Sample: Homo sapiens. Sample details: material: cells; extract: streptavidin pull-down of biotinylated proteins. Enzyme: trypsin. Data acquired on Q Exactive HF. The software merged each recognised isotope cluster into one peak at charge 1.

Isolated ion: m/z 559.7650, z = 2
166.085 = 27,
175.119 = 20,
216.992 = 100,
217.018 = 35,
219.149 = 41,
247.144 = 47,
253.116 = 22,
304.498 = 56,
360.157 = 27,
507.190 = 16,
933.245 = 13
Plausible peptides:
1. FVIPDFM(ox)SF: 0.70
Matched peaks: y1+ = 166.085 | a2+ = 219.149 | b2+ = 247.144 | y2+ = 253.116 | int. PDF = 360.157 | int. PDFM(ox) = 507.190